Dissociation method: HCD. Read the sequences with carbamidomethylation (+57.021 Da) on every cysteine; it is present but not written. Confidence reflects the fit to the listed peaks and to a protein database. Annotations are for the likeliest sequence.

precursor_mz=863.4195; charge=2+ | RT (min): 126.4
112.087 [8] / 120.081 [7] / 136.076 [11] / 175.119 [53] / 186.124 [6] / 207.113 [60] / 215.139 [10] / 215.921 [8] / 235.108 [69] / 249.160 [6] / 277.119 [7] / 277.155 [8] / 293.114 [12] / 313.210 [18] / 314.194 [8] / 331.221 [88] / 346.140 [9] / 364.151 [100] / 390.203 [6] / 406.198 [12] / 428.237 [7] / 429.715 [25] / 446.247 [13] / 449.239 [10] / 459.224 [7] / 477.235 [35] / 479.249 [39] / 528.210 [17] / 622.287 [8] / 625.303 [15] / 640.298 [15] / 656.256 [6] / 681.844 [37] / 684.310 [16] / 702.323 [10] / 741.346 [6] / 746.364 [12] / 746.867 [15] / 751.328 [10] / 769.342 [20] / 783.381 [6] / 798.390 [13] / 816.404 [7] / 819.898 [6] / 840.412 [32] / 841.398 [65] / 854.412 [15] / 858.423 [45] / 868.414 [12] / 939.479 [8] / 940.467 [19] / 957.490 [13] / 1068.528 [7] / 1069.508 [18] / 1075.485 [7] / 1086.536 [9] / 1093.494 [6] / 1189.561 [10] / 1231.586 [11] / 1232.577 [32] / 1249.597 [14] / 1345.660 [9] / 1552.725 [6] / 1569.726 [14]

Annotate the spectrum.
175.12 y1 +R
331.22 y2 +R
446.25 y3 +N(deam)
858.42 y6 +PWE
429.72 y6(2+)
957.49 y7 +V
479.25 y7(2+)
1086.54 y8 +E
1249.60 y9 +Y
625.30 y9(2+)
681.84 y10(2+) +I
746.36 y11(2+) +E
819.90 y12(2+) +F
235.11 b2 +SF
364.15 b3 +E
477.24 b4 +I
640.30 b5 +Y
769.34 b6 +E
868.41 b7 +V
313.21 y2-H2O
314.19 y2-NH3
428.24 y3-H2O
840.41 y6-H2O
841.40 y6-NH3
939.48 y7-H2O
940.47 y7-NH3
1068.53 y8-H2O
1069.51 y8-NH3
1231.59 y9-H2O
1232.58 y9-NH3
1345.66 y10-NH3
346.14 b3-H2O
459.22 b4-H2O
622.29 b5-H2O
751.33 b6-H2O
207.11 a2
449.24 a4
741.35 a6
854.41 precursor-H2O(2+)
249.16 int(IY-CO)
277.12 int(FE)
277.16 int(IY)
293.11 int(YE)
390.20 int(FEI)
406.20 int(EIY)
528.21 int(PWEN(deam))
684.31 int(PWEN(deam)R)
112.09 Imm-R-NH3
120.08 Imm-F
136.08 Imm-Y
746.87 y11(2+) M+1

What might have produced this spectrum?
SFEIYEVPWEN(deam)RR [99%]

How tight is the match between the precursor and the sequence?
m/z calculated: 863.4152. Resulting error: +5.0 ppm.